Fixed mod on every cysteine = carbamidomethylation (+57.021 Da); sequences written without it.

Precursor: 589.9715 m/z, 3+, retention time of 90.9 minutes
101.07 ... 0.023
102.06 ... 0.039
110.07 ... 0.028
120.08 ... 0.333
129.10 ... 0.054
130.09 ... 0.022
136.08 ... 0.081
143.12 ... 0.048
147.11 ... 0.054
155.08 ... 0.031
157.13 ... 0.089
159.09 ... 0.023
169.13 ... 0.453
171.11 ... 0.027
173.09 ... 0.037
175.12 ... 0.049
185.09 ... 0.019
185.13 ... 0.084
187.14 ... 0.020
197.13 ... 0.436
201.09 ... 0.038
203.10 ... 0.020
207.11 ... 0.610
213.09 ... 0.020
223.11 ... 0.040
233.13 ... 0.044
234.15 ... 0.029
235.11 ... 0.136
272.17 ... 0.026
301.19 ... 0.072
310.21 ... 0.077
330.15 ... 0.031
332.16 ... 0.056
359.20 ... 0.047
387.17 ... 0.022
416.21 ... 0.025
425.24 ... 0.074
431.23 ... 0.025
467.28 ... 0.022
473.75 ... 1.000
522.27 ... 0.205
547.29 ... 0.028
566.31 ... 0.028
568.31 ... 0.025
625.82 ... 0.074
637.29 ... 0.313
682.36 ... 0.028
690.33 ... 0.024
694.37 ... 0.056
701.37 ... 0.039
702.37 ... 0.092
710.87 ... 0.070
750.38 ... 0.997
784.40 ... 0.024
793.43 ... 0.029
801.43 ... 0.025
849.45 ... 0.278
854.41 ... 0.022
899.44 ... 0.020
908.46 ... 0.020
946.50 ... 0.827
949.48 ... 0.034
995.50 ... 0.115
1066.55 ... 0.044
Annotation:
147.11	y1 +K
234.15	y2 +S
467.28	y8 2+
568.31	y10 2+ +SD
625.82	y11 2+ +D
682.36	y12 2+ +I
710.87	y13 2+ +G
784.40	y14 2+ +F
201.09	b2 +EA
129.10	y1-H2O
130.09	y1-NH3
547.29	y5-H2O
702.37	y13-NH3 2+
330.15	b3-H2O
102.06	a1
173.09	a2
120.08	immonium F
136.08	immonium Y
ID: EAFGIDSDIRVPAYSK (0.90)
Modified residues: none
Molecular formula: C79H122N20O26
Calculated mass: 1766.8839 Da
Error: +4.9 ppm
Likely interfering peptide: SFPVLDYSPR (2+), giving y1 175.12, b2 235.11, y2 272.17, b3 332.16, y3 359.20, b4 431.23, y4 522.27, y5 637.29, y6 750.38, y7 849.45, y8 946.50

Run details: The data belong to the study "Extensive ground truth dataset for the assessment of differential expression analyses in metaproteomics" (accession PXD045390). Enzyme used for proteolysis: trypsin. The mass spectrometer used was Orbitrap Exploris 480, with HCD as the fragmentation method.